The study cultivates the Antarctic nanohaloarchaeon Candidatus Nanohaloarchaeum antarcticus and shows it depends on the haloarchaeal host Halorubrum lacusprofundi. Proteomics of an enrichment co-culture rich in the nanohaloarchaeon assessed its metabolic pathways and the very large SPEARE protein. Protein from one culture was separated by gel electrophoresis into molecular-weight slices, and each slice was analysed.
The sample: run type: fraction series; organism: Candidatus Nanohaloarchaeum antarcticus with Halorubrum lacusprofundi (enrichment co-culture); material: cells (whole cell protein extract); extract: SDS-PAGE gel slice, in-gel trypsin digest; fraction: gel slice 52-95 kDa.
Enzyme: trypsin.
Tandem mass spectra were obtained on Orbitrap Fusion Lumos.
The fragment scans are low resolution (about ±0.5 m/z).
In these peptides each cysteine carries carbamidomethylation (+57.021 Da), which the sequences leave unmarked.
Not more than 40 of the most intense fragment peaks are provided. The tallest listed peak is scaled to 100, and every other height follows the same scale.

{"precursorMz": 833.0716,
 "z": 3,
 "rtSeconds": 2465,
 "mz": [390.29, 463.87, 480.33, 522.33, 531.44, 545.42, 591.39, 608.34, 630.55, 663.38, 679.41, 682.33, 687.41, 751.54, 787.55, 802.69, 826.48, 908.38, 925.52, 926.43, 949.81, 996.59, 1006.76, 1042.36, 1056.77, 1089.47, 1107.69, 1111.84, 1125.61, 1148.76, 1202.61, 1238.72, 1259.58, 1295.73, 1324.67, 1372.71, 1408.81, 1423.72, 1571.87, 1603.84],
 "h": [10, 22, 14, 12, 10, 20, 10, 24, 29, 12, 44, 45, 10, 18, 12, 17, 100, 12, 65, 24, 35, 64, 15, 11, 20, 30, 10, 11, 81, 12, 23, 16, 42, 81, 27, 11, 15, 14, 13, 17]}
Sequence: EHAALCPM(ox)YLGIEAVFAQSFAR
Match probability: 98%
Competing matches: none found
Modifications: oxidation on M8; Formula: C112H169N29O32S2; Explained intensity: 76%; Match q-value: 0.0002; Measured neutral mass: 2496.193 Da; Order not fixed by the main ion series: E1-L5, S19-R22
Fragment matches:
480.33 y(4)+
608.34 y(5)+
679.41 y(6)+
826.48 y(7)+
925.52 y(8)+
996.59 y(9)+
1125.61 y(10)+
1238.72 y(11)+
1295.73 y(12)+
1408.81 y(13)+
1571.87 y(14)+
522.33 b(5)+
682.33 b(6)+
390.29 b(7)++
463.87 b(8)++
1089.47 b(9)+
545.42 b(9)++
1202.61 b(10)+
1259.58 b(11)+
630.55 b(11)++
1372.71 b(12)+
751.54 b(13)++
591.39 y(5)-NH3+
908.38 b(8)-H2O+ or y(16)++